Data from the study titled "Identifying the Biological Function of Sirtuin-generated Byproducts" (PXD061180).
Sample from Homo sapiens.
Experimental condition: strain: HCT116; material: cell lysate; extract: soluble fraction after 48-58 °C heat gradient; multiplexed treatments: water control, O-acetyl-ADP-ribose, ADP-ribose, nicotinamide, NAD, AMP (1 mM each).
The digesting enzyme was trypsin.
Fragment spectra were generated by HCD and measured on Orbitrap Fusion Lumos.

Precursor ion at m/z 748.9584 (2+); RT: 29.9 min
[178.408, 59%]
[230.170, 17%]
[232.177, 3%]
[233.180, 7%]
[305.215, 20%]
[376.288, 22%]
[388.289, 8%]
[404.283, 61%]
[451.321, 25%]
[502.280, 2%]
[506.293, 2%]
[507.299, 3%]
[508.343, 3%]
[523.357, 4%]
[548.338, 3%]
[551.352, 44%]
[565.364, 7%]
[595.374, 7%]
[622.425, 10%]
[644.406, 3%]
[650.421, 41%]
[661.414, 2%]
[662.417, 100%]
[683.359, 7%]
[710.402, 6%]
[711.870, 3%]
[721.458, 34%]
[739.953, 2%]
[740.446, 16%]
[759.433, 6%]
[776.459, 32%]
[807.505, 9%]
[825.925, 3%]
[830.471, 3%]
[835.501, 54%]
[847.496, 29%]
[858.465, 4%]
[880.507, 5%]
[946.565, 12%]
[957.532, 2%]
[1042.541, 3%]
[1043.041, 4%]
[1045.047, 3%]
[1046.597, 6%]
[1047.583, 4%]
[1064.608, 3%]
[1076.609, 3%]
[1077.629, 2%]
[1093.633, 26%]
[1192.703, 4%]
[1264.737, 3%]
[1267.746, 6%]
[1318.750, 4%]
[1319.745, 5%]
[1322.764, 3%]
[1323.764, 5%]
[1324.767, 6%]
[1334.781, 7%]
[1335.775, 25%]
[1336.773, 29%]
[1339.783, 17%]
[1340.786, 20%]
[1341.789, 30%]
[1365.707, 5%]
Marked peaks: intact tag 305.215 | a1 376.288 | b1 404.283 | y1 451.321 | a2 523.357 | y2-NH3 548.338 | b2 551.352 | y2 565.364 | a3 622.425 | y3-H2O 644.406 | b3 650.421 | y3 662.417 | b4 721.458 | precursor-H2O^2 739.953 | precursor-NH3^2 740.446 | y4-NH3 759.433 | y4 776.459 | a5 807.505 | y5-NH3 830.471 | b5 835.501 | y5 847.496 | y6 946.565 | b7 1046.597 | y7-NH3 1076.609 | y7 1093.633
Top hit: [+304.2071]-VFVANPNK[+304.2071]
Est. probability: 99%
Theoretical neutral mass: 1495.9008 Da
Backbone bonds with an ion: 7 of 7
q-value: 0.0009
Taxon: Homo sapiens
Precursor neutral mass: 1495.902 Da